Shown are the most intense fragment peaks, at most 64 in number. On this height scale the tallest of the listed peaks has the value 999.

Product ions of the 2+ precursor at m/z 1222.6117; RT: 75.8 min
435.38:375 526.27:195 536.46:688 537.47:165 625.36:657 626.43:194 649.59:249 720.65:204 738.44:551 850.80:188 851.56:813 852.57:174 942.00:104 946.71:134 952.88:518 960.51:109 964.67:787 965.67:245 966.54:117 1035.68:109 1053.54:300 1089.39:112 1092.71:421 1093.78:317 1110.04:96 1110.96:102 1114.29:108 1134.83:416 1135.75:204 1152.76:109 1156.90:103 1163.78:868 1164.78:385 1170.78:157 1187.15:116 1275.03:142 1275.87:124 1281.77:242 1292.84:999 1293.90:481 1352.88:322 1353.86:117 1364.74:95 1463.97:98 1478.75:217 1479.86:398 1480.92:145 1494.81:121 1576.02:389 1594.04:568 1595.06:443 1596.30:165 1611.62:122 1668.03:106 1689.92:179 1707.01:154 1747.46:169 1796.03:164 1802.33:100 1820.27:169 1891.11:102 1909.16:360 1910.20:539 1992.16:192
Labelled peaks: 435.38: y3; 536.46: y4; 649.59: y5; 720.65: y6; 964.67: y8; 1092.71: y9; 1163.78: y10; 1292.84: y11; 1478.75: y13; 1594.04: y14; 1707.01: y15; 1820.27: y16; 1110.04: y20(2+); 526.27: b5; 625.36: b6; 738.44: b7; 851.56: b8; 1053.54: b10; 1152.76: b11; 1281.77: b12; 1352.88: b13; 1796.03: b17; 1909.16: b18; 946.71: y8-18; 1689.92: y15-17; 1035.68: b10-18; 1463.97: b14-17; 1891.11: b18-18; 1992.16: b19-18; 537.47: y4+i; 626.43: b6+i; 852.57: b8+i; 965.67: y8+i; 1093.78: y9+i; 1164.78: y10+i; 1293.90: y11+i; 1353.86: b13+i; 1595.06: y14+i
Proposed peptide: [-17.0265]-QDIGEVLIDSVEAQDEALTFIR (firm)
PTMs: cyclisation to pyroglutamate on the N-terminus | Calculated monoisotopic mass: 2443.2118 Da | Precursor error: -1.2 ppm | Explained intensity: 72% | Bond coverage: 15 of 21 | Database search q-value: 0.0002 | Precursor neutral mass: 2443.209 Da | Residues whose order the peaks leave open: Q1-D2, I3-E5, D15-E16, F20-R22

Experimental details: Enzyme used for proteolysis: trypsin. Fragment masses are of low resolution, good to about 0.5 m/z.